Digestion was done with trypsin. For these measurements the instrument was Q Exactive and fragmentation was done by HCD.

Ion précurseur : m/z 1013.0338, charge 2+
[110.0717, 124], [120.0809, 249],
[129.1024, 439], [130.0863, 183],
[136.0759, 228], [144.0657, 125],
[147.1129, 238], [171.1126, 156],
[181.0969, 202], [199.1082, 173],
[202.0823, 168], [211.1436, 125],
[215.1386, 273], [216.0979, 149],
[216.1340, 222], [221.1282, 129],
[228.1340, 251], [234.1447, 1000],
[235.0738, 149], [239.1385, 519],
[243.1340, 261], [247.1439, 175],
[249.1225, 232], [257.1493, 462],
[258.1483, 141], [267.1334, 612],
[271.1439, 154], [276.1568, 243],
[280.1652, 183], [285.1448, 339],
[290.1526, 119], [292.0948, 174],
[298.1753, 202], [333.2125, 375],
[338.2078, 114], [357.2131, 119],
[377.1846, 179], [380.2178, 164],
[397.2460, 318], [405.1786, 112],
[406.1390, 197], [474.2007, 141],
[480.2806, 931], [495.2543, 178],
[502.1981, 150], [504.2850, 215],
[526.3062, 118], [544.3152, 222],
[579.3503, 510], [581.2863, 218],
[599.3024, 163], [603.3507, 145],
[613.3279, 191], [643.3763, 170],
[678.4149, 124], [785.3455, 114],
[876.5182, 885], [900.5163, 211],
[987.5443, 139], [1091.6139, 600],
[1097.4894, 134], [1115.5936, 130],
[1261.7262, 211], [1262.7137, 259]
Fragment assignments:
147.1129: y1 +K
234.1447: y2 +S
333.2125: y3 +V
480.2806: y4 +F
579.3503: y5 +V
678.4149: y6 +V
876.5182: y8 +PT
1091.6139: y10 +SQ
243.1340: b2 +EL
129.1024: y1-H2O
130.0863: y1-NH3
216.1340: y2-H2O
987.5443: y9-NH3
338.2078: b3-H2O
215.1386: a2
280.1652: PTV-H2O internal
298.1753: PTV internal
397.2460: PTVV internal
544.3152: PTVVF internal
643.3763: PTVVFV internal
120.0809: F immonium
Leading candidate: ELLNSM[+15.9949]NISQPTVVFVSK isolated at M+3 - 80% / ELLN[+0.9840]SM[+15.9949]NISQPTVVFVSK isolated at M+2 - 10% / ELLNSM[+15.9949]N[+0.9840]ISQPTVVFVSK isolated at M+2 - 10%
The extra dalton could be deamidation or an isotope peak.
Observed mass: 2024.053 Da (M+3 peak)